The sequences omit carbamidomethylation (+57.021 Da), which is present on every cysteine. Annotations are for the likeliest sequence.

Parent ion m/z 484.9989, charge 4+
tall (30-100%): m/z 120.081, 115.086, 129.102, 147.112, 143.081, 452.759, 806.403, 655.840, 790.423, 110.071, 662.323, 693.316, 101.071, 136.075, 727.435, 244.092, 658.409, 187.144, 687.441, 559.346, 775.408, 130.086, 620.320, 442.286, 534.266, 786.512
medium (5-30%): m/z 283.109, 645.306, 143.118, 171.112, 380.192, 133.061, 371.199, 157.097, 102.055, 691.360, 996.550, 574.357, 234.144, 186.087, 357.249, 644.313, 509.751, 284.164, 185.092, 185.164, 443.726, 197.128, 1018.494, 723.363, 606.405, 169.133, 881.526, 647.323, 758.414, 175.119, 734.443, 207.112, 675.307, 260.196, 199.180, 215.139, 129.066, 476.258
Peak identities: 129.102 = y1-H2O | 147.112 = y1 | 806.403 = b7 | 110.071 = immonium H | 662.323 = y5 | 693.316 = b6 | 101.071 = immonium Q | 136.075 = immonium Y | 775.408 = y6 | 130.086 = y1-NH3 | 534.266 = y4 | 380.192 = b3 | 371.199 = y3 | 102.055 = immonium E | 234.144 = y2 | 644.313 = y5-H2O | 509.751 = y8²⁺ | 443.726 = y7-NH3²⁺ | 1018.494 = y8 | 675.307 = b6-H2O | 215.139 = a2
Call: LEHPSELIDQIQYHSK
Confidence: 0.99
Modifications: none | Molecular formula: C86H133N23O28 | Precursor mass error: -1.3 ppm

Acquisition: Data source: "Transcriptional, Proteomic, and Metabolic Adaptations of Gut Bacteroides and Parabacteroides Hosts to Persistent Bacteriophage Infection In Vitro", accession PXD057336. Proteins were proteolysed with trypsin. Spectra were acquired by HCD fragmentation; the instrument was Orbitrap Exploris 480.